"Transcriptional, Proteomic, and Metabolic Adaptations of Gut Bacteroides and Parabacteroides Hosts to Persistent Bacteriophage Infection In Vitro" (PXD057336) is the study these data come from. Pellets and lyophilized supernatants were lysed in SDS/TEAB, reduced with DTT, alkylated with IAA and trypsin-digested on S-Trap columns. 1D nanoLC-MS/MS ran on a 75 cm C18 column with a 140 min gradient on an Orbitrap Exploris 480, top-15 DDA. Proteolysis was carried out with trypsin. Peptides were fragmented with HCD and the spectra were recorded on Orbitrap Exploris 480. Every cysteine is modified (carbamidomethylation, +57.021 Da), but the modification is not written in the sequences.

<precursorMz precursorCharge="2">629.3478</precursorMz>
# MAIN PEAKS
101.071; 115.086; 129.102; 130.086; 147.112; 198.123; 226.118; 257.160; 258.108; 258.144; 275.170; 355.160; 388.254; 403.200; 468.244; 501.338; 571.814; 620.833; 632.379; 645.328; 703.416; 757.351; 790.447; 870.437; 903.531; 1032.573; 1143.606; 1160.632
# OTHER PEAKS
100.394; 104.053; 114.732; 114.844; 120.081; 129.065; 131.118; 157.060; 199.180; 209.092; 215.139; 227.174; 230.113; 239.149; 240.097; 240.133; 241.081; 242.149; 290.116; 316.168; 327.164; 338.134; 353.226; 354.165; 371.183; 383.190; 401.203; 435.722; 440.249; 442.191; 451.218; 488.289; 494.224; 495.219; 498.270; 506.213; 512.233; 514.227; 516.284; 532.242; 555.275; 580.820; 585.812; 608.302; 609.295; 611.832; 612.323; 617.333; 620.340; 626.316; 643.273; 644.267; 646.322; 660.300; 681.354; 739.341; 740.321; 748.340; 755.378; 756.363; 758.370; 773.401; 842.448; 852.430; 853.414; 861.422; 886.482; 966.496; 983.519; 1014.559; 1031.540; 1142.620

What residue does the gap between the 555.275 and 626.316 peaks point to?
The spacing comes out at 71.041. That corresponds to alanine (A), residue mass 71.037.

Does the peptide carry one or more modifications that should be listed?
The answer is no.

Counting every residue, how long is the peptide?
Residue count: 11.

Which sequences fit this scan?
PQEISAMILQK, 99%

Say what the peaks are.
101.071  imm. Q
104.053  imm. M
129.102  y1-H2O
130.086  y1-NH3
147.112  y1
198.123  a2
199.180  int IL-CO
209.092  b2-NH3
226.118  b2
227.174  int IL
230.113  int QE-CO
240.097  int QE-H2O
242.149  int LQ
257.160  y2-H2O
258.108  int QE
258.144  y2-NH3
275.170  y2
290.116  int SAM
316.168  int AMI
327.164  a3
338.134  b3-NH3
355.160  b3
388.254  y3
401.203  int EISA
403.200  int ISAM
440.249  a4
451.218  b4-NH3
468.244  b4
501.338  y4
555.275  b5
571.814  y10-H2O++
580.820  y10++
608.302  b6-H2O
620.340  p-H2O++
620.833  p-NH3++
626.316  b6
632.379  y5
703.416  y6
739.341  b7-H2O
740.321  b7-NH3
757.351  b7
790.447  y7
852.430  b8-H2O
853.414  b8-NH3
870.437  b8
903.531  y8
966.496  b9-NH3
983.519  b9
1014.559  y9-H2O
1032.573  y9
1142.620  y10-H2O
1143.606  y10-NH3
1160.632  y10

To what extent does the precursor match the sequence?
The deviation from the calculated m/z of 629.3472 is +0.9 ppm.

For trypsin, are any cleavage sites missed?
Missed cleavages: none.